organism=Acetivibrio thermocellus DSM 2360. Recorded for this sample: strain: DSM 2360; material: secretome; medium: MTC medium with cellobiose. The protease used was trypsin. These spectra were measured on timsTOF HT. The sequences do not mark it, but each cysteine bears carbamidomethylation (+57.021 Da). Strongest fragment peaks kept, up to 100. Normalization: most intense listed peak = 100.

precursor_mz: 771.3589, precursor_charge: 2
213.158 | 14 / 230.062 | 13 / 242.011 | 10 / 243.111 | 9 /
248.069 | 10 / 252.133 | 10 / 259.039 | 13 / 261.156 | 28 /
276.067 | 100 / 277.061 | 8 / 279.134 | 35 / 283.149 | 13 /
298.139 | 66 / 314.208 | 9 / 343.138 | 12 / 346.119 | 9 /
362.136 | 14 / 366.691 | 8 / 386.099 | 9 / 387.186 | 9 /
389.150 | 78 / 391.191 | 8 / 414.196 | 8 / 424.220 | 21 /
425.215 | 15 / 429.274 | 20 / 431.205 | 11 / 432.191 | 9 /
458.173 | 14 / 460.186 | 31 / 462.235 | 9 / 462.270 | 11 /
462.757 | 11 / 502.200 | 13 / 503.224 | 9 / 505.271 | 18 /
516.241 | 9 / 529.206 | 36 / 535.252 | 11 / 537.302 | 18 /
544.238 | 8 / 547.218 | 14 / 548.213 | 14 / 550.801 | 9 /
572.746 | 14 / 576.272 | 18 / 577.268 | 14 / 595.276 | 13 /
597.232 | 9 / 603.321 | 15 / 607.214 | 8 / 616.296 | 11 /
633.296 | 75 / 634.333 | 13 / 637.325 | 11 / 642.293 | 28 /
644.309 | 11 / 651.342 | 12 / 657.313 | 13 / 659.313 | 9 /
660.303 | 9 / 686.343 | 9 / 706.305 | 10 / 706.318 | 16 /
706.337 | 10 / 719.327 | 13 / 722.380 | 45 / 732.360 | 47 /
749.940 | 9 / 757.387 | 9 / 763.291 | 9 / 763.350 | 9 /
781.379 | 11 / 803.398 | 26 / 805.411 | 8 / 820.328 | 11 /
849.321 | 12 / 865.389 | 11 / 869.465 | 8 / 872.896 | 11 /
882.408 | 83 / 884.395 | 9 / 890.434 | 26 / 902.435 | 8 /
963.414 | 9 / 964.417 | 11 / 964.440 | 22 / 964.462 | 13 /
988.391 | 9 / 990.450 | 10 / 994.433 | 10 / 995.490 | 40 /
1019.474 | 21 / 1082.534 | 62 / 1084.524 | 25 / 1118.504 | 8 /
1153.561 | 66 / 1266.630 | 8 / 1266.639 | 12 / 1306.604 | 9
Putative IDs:
- DCIASICANLYNK (confidence 99%)
Formula: C64H104N18O22S2
Calculated monoisotopic mass: 1540.7014 Da
Precursor error: +1.2 ppm
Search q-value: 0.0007
Protein match: Beta-xylanase (Cthe_0912, A3DDW7)
Position in protein: 405-417
Order not fixed by the main ion series: D1-C2, N12-K13
Identified fragments: y2 (261.156) | y3 (424.220) | y4 (537.302) | y5 (651.342) | y6 (722.380) | y7 (882.408) | y8 (995.490) | y9 (1082.534) | y10 (1153.561) | y11 (1266.639) | b2 (276.067) | b3 (389.150) | b4 (460.186) | b5 (547.218) | b6 (660.303) | b7 (820.328) | b10 (1118.504) | y7-NH3 (865.389) | b5-H2O (529.206) | b6-H2O (642.293) | b9-NH3 (988.391) | a2 (248.069) | a4 (432.191) | int CAN (346.119) | int ANLY (462.235)